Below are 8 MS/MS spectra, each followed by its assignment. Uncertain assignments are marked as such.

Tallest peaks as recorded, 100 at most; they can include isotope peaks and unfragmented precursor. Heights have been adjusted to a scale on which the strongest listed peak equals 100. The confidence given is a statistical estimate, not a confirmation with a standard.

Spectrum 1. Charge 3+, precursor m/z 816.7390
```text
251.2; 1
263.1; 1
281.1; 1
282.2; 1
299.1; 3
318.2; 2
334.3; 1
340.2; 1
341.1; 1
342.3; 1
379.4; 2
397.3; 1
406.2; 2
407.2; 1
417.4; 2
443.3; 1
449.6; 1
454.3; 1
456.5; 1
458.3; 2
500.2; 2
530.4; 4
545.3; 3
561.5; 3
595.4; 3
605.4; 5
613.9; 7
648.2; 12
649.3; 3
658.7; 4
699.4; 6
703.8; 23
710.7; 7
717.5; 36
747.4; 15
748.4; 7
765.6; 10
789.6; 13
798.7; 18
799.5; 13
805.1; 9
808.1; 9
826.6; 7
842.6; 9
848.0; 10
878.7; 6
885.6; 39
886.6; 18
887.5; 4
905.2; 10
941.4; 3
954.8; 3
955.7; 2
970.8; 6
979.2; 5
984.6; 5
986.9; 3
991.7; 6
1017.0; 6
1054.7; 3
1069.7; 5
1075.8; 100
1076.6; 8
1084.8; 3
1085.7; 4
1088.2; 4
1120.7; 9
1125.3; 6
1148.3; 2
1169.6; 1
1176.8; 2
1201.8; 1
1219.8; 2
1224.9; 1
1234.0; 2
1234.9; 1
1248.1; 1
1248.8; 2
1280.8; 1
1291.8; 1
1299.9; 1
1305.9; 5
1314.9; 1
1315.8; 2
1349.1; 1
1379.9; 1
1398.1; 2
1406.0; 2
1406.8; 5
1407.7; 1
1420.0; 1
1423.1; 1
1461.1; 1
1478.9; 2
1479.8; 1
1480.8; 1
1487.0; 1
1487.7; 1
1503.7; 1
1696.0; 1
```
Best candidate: QAVPLMNPEAPFVGTGM[Oxidation]EHVAAR[Label:13C(6)15N(4)]
Certainty: 0.80
Peak assignments: b3 299.1; y5-H2O 545.3; b12²⁺ 648.2; y13²⁺ 699.4; y20³⁺ or b14-H2O²⁺ 717.5; y16²⁺ 848.0; y17²⁺ 905.2; y18²⁺ 970.8; y10 1054.7; y20²⁺ 1075.8; b21-H2O²⁺ 1088.2; y21²⁺ 1125.3

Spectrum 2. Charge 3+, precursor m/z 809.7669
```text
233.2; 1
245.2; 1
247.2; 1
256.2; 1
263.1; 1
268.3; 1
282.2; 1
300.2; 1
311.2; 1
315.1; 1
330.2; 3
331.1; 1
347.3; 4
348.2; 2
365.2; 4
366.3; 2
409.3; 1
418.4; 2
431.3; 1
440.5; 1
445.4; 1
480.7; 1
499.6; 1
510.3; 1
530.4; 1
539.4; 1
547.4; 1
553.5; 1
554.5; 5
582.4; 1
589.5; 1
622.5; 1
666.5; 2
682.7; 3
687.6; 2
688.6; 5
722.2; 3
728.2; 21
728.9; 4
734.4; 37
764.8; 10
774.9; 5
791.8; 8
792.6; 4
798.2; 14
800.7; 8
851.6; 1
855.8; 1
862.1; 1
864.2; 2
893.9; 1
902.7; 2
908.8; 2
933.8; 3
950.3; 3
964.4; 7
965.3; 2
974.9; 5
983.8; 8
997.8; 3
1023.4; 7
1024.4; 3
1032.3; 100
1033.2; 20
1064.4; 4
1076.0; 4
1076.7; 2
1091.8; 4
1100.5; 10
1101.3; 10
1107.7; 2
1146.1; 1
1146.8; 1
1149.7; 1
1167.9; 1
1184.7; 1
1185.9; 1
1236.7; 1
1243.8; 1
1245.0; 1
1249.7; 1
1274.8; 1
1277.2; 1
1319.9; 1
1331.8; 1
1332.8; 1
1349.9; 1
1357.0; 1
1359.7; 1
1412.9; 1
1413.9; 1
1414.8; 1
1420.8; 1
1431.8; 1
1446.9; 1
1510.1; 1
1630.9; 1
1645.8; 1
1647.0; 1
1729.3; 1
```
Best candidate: NIHPTYSLEEFVNSLEK[Label:13C(6)15N(2)]PR[Label:13C(6)15N(4)]K[Label:13C(6)15N(2)]
Certainty: 0.90
Formula: C90[13C]18H169N21[15N]8O33 | Intensity explained: 55% | Bonds covered: 6 of 19
Peak assignments: b3-H2O 347.3; b3 365.2; y3 418.4; y4 554.5; y17³⁺ 688.6; y18-H2O³⁺ 728.2; y18³⁺ 734.4; b13-NH3²⁺ 764.8; y16²⁺ 983.8; y8 997.8; y17²⁺ 1032.3; y18-H2O²⁺ 1091.8; y18²⁺ 1100.5

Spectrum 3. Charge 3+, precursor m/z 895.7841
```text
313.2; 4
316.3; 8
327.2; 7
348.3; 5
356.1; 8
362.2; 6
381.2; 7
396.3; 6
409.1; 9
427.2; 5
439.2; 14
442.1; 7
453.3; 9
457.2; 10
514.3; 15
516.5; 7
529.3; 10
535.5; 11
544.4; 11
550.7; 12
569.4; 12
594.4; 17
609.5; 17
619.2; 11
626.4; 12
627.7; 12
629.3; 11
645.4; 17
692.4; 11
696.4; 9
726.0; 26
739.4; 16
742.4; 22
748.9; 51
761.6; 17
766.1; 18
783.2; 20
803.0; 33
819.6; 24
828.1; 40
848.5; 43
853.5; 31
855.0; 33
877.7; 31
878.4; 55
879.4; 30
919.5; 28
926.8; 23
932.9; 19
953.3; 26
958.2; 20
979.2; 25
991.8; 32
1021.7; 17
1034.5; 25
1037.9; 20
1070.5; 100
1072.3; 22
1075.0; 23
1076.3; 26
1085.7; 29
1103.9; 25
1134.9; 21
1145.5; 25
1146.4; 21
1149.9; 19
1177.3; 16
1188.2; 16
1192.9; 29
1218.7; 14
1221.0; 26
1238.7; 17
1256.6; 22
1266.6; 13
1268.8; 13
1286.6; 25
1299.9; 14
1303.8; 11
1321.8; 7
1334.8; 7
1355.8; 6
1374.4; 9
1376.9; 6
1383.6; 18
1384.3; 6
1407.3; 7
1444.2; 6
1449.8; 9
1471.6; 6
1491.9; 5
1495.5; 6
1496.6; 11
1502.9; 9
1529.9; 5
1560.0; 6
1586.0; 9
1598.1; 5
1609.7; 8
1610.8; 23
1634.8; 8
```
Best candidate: IE[Carbamidomethyl]NQEGIDNIAEILEVSDGLMVAR
Certainty: 0.20
Other candidates: IENQE[Carbamidomethyl]GIDNIAEILEVSDGLMVAR (0.10); IENQEGID[Carbamidomethyl]NIAEILEVSDGLMVAR (0.05)
Peak assignments for the first candidate: y3-H2O 327.2; y7²⁺ 381.2; b3-H2O 396.3; a4 514.3; y6-NH3 629.3; b12²⁺ 692.4; b13²⁺ 748.9; y7 761.6; y8 848.5; b16²⁺ 919.5; b9 1070.5; b22²⁺ 1221.0; b23²⁺ 1256.6; y23²⁺ 1286.6; b12 1383.6; b13 1496.6; y14 1502.9; b14 1609.7

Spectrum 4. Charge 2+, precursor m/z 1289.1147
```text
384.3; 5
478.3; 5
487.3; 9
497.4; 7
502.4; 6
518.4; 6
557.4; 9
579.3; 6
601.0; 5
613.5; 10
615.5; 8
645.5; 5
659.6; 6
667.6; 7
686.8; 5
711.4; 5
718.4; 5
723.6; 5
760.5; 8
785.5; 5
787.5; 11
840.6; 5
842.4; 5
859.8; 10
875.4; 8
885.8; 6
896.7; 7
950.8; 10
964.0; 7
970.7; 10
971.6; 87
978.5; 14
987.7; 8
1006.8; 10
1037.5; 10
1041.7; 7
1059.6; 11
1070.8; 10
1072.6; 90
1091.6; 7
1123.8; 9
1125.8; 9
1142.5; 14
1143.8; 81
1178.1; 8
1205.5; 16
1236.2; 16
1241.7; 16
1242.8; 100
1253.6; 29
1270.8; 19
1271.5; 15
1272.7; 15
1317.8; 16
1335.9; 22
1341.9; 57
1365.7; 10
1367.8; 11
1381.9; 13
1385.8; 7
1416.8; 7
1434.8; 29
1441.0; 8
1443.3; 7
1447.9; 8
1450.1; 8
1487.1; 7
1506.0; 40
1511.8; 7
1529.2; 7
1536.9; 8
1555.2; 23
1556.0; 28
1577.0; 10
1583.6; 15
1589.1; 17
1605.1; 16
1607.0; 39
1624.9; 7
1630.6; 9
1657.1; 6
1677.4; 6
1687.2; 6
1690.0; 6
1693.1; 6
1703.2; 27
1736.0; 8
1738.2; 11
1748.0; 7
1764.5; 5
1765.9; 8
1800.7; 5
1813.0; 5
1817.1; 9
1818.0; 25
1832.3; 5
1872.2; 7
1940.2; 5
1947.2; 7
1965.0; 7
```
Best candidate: IQQGWFDFDVVVATPDMMGEVGK[Label:13C(6)15N(2)]
Certainty: 0.99
Formula: C110[13C]6H173N25[15N]2O35S2 | Intensity explained: 51% | Bonds covered: 11 of 22
Peak assignments: y5 497.4; b5 613.5; b6 760.5; b7 875.4; y9 971.6; y10 1072.6; y11 1143.8; y12 1242.8; b11-H2O 1317.8; b11 1335.9; y13 1341.9; b12-H2O 1416.8; b12 1434.8; y14 1441.0; b13 1506.0; y15 1556.0; b14-H2O 1589.1; b14 1607.0; y16 1703.2; y17 1818.0; y18-H2O 1947.2; y18 1965.0

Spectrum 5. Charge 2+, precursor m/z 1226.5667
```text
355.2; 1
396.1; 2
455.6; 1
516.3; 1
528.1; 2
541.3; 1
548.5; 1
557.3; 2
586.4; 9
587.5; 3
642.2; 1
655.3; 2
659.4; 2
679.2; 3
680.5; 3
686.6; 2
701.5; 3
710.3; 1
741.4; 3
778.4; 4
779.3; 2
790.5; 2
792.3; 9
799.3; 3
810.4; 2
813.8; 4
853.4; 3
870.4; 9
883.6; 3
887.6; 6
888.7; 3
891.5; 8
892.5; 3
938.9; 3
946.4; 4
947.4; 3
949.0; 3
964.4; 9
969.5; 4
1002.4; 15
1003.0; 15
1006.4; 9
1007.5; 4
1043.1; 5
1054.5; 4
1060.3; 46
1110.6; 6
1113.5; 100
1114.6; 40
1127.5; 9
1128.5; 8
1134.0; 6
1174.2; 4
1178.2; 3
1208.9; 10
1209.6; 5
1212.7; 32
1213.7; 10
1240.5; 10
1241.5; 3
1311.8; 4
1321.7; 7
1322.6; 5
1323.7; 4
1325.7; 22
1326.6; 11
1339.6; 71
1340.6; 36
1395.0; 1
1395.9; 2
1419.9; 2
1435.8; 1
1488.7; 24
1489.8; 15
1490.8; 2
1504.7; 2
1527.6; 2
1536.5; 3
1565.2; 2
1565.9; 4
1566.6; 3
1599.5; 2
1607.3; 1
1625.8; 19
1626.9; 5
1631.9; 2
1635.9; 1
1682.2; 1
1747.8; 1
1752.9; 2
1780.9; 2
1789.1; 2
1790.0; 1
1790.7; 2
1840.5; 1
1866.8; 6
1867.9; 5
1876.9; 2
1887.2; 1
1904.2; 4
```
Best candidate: WFN[Deamidated]TNYHYIVPEWDNVEPK
Certainty: 0.55
Other candidates: WFNTN[Deamidated]YHYIVPEWDNVEPK (0.40)
Peak assignments for the first candidate: y5 586.4; y5+i 587.5; a6 799.3; b6-NH3 810.4; y7-NH3 870.4; y7 887.6; y7+i 888.7; b7-H2O 946.4; b7 964.4; y16²⁺ 1002.4; y17²⁺ 1060.3; y9 1113.5; y9+i 1114.6; b8 1127.5; y10 1212.7; y10+i 1213.7; b9 1240.5; b9+i 1241.5; b10-H2O 1321.7; y11 1325.7; y11+i 1326.6; b10 1339.6; b10+i 1340.6; y12 1488.7; y12+i 1489.8; b12 1565.9; y13 1625.8; y13+i 1626.9; b14 1866.8; b14+i 1867.9

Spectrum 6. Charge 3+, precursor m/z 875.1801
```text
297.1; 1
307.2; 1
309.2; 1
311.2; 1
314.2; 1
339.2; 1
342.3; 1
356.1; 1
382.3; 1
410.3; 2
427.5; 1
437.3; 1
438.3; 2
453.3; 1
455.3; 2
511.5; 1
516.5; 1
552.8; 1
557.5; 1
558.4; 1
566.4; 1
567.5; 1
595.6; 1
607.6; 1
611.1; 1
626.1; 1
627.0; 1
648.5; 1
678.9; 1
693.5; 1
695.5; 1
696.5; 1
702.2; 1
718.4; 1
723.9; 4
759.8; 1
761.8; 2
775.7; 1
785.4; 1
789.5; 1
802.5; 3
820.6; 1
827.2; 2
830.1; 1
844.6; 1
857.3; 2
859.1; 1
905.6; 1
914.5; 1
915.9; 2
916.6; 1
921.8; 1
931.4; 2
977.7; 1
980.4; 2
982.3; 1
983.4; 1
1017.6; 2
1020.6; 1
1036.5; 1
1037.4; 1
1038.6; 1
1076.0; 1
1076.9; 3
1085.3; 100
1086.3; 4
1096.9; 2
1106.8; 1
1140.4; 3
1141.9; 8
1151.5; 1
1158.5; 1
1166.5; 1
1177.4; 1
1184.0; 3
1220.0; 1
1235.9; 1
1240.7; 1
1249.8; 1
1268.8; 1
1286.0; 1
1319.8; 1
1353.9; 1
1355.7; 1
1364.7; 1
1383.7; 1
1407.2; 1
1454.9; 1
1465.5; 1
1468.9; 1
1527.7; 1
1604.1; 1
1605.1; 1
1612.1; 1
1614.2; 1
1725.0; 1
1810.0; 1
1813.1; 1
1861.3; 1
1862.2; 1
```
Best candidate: VGNALPLQNIPVGTVVHNIELK[Label:13C(6)15N(2)]PGK[Label:13C(6)15N(2)]
Certainty: 0.90
Formula: C106[13C]12H199N29[15N]4O33 | Intensity explained: 59% | Bonds covered: 4 of 24
Peak assignments: b5 455.3; y20³⁺ 723.9; y15²⁺ 802.5; y17²⁺ 915.9; y20²⁺ 1085.3; y21²⁺ 1141.9

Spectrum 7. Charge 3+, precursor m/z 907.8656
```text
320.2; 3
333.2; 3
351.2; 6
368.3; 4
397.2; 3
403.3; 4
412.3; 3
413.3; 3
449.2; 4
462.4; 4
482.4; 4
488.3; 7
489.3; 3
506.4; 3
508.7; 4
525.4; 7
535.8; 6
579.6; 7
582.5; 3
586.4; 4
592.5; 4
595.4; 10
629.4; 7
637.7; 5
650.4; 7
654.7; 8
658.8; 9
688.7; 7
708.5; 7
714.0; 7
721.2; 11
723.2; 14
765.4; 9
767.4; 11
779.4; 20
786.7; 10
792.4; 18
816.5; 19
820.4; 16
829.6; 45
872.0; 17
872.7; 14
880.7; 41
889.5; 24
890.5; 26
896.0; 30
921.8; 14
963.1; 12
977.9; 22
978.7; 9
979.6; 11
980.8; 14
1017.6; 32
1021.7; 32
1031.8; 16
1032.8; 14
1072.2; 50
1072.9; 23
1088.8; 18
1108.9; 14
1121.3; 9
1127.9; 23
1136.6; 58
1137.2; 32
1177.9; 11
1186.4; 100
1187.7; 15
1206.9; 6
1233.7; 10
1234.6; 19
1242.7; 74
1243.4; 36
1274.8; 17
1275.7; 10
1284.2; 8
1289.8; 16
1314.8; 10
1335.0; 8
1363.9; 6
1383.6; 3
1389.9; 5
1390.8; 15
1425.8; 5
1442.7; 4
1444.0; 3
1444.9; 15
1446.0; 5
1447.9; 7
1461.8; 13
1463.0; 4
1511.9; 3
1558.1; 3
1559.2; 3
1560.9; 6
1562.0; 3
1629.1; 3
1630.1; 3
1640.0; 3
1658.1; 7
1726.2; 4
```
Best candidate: TK[Label:13C(6)15N(2)]LVETSLVNAIGISVAHTALNLNVK[Label:13C(6)15N(2)]
Certainty: 0.99
Formula: C108[13C]12H209N29[15N]4O37 | Intensity explained: 49% | Bonds covered: 20 of 25
Peak assignments: y3 368.3; b5 579.6; y5 595.4; y6 708.5; y14²⁺ 723.2; b7 767.4; y7 or y15²⁺ 779.4; y17²⁺ 872.0; y8 or b8 880.7; y18²⁺ or b18²⁺ 921.8; b19-H2O²⁺ 963.1; b9 979.6; y9 1017.6; y20²⁺ 1021.7; y21²⁺ 1072.2; y10 1088.8; b22²⁺ 1121.3; y22-H2O²⁺ 1127.9; y22²⁺ 1136.6; y23²⁺ 1186.4; y11 1187.7; y24²⁺ 1242.7; y12 1274.8; y12+i 1275.7; b25²⁺ 1284.2; b13 1335.0; y14 1444.9; y14+i 1446.0; b14 1447.9; y15 1558.1; y15+i 1559.2; y16 1629.1; y16+i 1630.1

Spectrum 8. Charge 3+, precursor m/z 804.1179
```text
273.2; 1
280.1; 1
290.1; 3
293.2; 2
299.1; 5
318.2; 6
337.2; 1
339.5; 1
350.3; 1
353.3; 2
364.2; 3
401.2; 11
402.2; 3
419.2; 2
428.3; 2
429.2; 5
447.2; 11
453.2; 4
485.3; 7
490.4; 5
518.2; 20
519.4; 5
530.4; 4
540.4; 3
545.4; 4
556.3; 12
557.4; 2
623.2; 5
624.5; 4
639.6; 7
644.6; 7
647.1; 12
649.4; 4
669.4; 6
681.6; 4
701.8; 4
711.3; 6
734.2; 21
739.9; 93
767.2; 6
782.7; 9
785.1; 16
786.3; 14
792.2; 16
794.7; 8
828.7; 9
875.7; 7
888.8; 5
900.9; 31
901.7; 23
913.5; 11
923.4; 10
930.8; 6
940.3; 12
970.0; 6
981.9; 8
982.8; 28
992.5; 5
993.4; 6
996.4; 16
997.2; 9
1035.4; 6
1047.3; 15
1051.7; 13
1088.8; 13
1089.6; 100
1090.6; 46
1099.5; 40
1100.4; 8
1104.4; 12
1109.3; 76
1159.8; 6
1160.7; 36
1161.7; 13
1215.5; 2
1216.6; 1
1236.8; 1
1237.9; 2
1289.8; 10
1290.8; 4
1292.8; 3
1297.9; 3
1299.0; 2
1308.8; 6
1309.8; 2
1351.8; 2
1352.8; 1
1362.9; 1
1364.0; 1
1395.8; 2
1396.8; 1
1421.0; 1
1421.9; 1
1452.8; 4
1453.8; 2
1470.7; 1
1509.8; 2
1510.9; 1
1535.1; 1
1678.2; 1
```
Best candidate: GK[Label:13C(6)15N(2)]PQIEVTFDIDK[Label:13C(6)15N(2)]NGIVNVTAK[Label:13C(6)15N(2)]
Certainty: 0.99
Formula: C88[13C]18H176N22[15N]6O34 | Intensity explained: 28% | Bonds covered: 10 of 21
Peak assignments: b4-H2O 401.2; b4 419.2; y10²⁺ 530.4; y5 540.4; y6 639.6; y12²⁺ 644.6; y20³⁺ 739.9; y21³⁺ 785.1; y16²⁺ 875.7; y9 923.4; y17²⁺ 940.3; y18²⁺ 996.4; y19-H2O²⁺ 1051.7; y20²⁺ 1109.3; b12 1351.8; b12+i 1352.8

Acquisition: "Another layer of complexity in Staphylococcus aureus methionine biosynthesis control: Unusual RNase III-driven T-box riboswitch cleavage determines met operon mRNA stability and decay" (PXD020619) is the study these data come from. The sample material stems from Staphylococcus aureus subsp. aureus str. Newman. The proteins had been digested by trypsin. Fragment masses are of low resolution, good to about 0.5 m/z.